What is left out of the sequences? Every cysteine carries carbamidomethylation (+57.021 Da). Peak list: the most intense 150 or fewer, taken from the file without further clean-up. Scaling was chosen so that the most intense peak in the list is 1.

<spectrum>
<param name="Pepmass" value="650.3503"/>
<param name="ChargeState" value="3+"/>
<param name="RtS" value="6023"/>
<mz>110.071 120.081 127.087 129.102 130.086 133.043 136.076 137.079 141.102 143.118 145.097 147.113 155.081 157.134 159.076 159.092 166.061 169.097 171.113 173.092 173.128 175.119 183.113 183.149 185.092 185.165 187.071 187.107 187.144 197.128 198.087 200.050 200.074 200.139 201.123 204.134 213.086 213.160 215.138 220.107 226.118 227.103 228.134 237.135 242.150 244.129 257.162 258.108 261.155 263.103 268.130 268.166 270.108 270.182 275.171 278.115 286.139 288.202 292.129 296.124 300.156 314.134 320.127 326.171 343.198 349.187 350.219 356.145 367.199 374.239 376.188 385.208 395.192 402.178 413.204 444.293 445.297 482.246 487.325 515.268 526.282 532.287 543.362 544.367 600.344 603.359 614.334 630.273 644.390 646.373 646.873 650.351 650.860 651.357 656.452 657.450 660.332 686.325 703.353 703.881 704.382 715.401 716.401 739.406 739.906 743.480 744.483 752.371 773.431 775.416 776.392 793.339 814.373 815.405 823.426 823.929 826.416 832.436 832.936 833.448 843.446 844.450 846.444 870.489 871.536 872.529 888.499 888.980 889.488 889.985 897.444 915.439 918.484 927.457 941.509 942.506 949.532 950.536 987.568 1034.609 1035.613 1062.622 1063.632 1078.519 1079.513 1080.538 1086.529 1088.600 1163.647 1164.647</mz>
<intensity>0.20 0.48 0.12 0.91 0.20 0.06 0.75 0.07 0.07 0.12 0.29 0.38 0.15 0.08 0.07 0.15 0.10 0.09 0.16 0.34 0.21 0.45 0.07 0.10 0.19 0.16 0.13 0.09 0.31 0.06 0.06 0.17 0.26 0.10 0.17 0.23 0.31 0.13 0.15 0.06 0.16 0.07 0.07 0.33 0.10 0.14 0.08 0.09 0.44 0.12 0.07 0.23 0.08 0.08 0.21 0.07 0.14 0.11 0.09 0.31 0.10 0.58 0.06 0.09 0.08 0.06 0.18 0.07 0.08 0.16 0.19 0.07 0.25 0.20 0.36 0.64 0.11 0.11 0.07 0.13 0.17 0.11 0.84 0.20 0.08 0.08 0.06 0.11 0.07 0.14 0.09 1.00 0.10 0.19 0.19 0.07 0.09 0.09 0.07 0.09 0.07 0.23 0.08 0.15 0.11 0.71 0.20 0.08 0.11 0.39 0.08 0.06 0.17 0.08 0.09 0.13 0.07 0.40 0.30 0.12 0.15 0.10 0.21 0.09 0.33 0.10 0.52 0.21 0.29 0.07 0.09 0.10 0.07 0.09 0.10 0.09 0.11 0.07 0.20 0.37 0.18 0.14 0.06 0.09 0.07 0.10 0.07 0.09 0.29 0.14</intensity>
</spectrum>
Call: ATLGEADKEYQSIVGLVR 99%
Mass error: +1.3 ppm
Bond coverage: 14 of 17
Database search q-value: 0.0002
Measured neutral mass: 1948.029 Da
Fragment annotation:
m/z 136.076: imm Y
m/z 137.079: imm Y isotope
m/z 145.097: a2
m/z 155.081: b2-H2O
m/z 173.092: b2
m/z 175.119: y1
m/z 257.162: y2-NH3
m/z 258.108: internal GEA
m/z 268.166: b3-H2O
m/z 270.182: internal IVG
m/z 300.156: internal LGE
m/z 343.198: b4
m/z 444.293: y4
m/z 445.297: y4 isotope
m/z 543.362: y5
m/z 544.367: y5 isotope
m/z 646.373: y11++
m/z 646.873: y11++ isotope
m/z 650.351: precursor+++
m/z 656.452: y6
m/z 657.450: y6 isotope
m/z 703.881: y12++
m/z 704.382: y12++ isotope
m/z 739.406: y13++
m/z 739.906: y13++ isotope
m/z 743.480: y7
m/z 744.483: y7 isotope
m/z 823.426: y15-H2O++
m/z 823.929: y15-NH3++
m/z 832.436: y15++
m/z 832.936: y15++ isotope
m/z 871.536: y8
m/z 888.980: y16++
m/z 889.488: y16++ isotope
m/z 889.985: y16++ 2nd isotope
m/z 897.444: b9-H2O
m/z 915.439: b9
m/z 1034.609: y9
m/z 1035.613: y9 isotope
m/z 1078.519: b10
m/z 1079.513: b10 isotope
m/z 1163.647: y10
m/z 1164.647: y10 isotope

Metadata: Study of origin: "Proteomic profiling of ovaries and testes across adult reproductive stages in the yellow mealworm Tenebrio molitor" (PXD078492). Biological source: Tenebrio molitor. Sample conditions: material: ovary; time: 1 days post-eclosion. Proteolytic enzyme: trypsin. Mass spectrometer: Q Exactive HF. Fragmentation method: HCD.